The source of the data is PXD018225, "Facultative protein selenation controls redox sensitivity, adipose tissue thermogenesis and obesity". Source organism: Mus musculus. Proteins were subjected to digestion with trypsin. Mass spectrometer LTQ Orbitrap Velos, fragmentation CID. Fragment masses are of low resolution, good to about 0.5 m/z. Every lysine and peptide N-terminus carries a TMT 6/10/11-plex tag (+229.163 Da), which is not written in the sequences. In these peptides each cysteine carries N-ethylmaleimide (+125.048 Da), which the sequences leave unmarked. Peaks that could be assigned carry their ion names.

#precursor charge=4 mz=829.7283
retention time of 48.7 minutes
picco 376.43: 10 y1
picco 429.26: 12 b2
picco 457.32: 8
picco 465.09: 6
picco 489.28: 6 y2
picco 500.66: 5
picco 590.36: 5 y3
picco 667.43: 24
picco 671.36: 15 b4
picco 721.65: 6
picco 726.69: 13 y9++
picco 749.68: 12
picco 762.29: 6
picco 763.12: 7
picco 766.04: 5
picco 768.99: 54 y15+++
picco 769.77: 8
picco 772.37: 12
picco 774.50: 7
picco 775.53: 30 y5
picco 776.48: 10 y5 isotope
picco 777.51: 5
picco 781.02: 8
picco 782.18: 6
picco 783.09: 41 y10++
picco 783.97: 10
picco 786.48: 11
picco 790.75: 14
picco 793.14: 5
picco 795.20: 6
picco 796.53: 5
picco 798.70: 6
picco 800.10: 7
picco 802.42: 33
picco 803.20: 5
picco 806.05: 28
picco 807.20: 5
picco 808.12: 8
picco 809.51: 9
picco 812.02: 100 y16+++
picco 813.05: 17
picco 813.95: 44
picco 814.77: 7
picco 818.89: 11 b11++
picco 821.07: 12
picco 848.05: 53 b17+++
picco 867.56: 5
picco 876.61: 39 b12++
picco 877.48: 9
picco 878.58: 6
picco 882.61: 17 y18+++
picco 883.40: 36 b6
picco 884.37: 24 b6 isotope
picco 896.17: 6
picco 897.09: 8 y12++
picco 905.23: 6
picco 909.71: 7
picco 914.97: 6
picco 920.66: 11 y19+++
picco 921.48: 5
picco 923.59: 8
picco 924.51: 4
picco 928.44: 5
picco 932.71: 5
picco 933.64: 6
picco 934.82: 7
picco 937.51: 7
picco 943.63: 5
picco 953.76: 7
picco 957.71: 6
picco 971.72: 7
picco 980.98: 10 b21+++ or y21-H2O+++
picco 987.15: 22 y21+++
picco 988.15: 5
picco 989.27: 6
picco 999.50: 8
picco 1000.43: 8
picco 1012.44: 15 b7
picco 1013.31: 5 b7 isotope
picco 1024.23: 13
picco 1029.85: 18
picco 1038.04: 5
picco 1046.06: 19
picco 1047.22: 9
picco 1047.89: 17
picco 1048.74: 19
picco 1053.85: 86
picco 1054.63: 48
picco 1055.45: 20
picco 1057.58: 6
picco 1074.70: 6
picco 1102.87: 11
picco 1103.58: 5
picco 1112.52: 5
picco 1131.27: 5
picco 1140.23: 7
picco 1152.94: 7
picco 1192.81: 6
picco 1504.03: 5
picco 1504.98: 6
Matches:
* QAQNPDEGPKLDLGFKDGQTIK	0.99
Precursor error: +5.9 ppm | Share of listed intensity explained: 40% | From protein: Adaptin ear-binding coat-associated protein 2 (Necap2, Q9D1J1) | Protein positions: 138-159 | Protein's organism: Mus musculus | Order taken from the database: P5-D6, G8-K10, G14-D17, G18-Q19